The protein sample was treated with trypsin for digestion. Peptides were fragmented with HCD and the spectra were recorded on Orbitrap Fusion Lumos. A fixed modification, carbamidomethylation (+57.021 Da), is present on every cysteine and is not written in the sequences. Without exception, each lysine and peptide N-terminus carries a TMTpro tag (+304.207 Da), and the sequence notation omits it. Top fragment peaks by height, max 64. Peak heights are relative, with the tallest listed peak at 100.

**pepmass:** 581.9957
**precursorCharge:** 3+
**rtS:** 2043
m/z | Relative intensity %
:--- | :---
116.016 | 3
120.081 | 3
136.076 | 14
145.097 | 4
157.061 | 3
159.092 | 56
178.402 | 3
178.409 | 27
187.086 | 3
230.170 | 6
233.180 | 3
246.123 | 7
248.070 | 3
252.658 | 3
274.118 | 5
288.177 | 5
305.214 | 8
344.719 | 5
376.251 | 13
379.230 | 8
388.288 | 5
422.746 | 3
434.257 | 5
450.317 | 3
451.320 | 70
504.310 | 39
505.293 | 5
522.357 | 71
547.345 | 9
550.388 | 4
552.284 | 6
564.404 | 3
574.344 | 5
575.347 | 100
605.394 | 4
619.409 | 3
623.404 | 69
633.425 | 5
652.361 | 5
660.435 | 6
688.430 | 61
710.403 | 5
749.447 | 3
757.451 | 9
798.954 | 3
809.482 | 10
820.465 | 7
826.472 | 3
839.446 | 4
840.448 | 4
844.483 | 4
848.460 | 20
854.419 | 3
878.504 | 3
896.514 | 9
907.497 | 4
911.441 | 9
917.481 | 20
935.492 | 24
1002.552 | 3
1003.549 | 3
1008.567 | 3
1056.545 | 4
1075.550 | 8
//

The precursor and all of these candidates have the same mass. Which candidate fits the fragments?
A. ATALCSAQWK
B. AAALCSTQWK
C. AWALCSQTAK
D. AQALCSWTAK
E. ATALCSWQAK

Choice D (AQALCSWTAK). b and y ions with a match: 2 for A, 2 for B, 4 for C, 12 for D and 3 for E.

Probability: 99%
Annotated peaks: 575.347 b(3), 522.357 y(2), 451.320 y(1), 623.404 y(3), 688.430 b(4), 159.092 immonium W, 504.310 b(2), 935.492 b(6), 917.481 b(6)-H2O, 848.460 b(5), 376.251 b(1), 809.482 y(4), 896.514 y(5), 305.214 intact tag, 820.465 a(5), 246.123 internal SW-CO, 660.435 a(4), 274.118 internal SW, 907.497 a(6), 605.394 y(3)-H2O, 1056.545 y(6), 248.070 internal CS, 878.504 y(5)-H2O